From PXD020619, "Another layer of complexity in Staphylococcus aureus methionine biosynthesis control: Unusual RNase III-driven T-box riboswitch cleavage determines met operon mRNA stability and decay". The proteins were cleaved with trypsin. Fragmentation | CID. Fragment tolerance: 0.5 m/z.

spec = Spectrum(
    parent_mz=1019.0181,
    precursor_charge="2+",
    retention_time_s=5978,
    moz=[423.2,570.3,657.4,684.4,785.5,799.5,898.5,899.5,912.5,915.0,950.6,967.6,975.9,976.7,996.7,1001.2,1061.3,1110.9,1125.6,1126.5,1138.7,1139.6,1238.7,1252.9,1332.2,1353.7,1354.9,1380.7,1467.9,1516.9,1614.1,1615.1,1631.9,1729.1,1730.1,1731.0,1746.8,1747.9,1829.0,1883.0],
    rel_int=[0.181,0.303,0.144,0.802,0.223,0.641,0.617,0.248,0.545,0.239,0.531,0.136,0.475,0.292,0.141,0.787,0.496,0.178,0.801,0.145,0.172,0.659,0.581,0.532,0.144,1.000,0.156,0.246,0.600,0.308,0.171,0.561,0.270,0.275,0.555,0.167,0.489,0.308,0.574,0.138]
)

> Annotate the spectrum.
* 423.2 = b4
* 570.3 = b5
* 657.4 = b6
* 684.4 = y5
* 785.5 = b7
* 799.5 = y6
* 898.5 = b8
* 899.5 = b8 iso1
* 912.5 = y7
* 915.0 = y15^2
* 950.6 = y16^2
* 1125.6 = b10
* 1126.5 = b10 iso1
* 1139.6 = y9
* 1238.7 = b11
* 1252.9 = y10
* 1353.7 = b12
* 1380.7 = y11
* 1467.9 = y12
* 1516.9 = b13
* 1615.1 = y13
* 1631.9 = b14
* 1730.1 = y14
* 1731.0 = y14 iso1
* 1746.8 = b15
* 1747.9 = b15 iso1
* 1829.0 = y15
* 1883.0 = b16

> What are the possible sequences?
HAVDFSQINILDYDDK(+8)K(+8) [firm]

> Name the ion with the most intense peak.
m/z 1353.7 is b12: the first 12 residues (HAVDFSQINILD), charge 1+.

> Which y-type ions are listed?
y5, y6, y7, y9, y10, y11, y12, y13, y14, y15 and y16.

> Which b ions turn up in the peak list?
b4, b5, b6, b7, b8, b10, b11, b12, b13, b14, b15 and b16.

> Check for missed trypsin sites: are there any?
No.